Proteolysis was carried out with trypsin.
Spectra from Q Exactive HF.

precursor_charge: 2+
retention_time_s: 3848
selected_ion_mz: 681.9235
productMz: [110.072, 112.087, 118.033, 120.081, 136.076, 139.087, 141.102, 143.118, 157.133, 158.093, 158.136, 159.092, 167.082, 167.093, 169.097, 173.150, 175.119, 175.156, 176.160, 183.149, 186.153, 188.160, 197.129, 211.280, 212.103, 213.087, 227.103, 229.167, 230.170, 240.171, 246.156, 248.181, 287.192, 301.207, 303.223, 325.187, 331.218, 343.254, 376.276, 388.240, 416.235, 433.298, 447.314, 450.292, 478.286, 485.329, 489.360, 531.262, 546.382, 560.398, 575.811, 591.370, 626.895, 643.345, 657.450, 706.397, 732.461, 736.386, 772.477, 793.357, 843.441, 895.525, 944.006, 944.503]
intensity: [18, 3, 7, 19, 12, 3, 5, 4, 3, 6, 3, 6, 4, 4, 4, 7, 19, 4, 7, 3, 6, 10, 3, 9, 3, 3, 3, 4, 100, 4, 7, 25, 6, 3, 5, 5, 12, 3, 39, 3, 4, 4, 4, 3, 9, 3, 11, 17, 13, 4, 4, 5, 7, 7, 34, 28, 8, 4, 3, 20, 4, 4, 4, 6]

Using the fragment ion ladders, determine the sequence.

Precursor at m/z 681.9235 and 2+, hence neutral mass 1361.832 Da.

Stepping through the y ions from the C-terminus, beginning from water plus a proton (19.018):
y1 376.276: +357.258 = K(+229.16)
y2 489.360: +113.084 = L/I
y3 560.398: +71.038 = A
y4 657.450: +97.052 = P
y5 772.477: +115.027 = D
The whole peptide (MH+) lies 590.36 above the last y ion, matching a gap (residues unknown)

b series, read from the N-terminus, starting from a proton (1.007):
b1 331.218: +330.211 = T with the terminal +229.16
b2 478.286: +147.068 = F
b3 591.370: +113.084 = L/I
b4 706.397: +115.027 = D

The spectrum matches [+229.1629]-TFLDPALK[+229.1629], whose calculated mass is 1361.832 Da. Caveat: nothing in these steps tells L from I.

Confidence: 99%
Matched peaks:
- immonium F, 120.081
- cleaved tag, 230.170
- a1, 303.223
- b1, 331.218
- y1, 376.276
- a2, 450.292
- b2, 478.286
- y2, 489.360
- y3, 560.398
- b3, 591.370
- y4, 657.450
- b4, 706.397
- y5, 772.477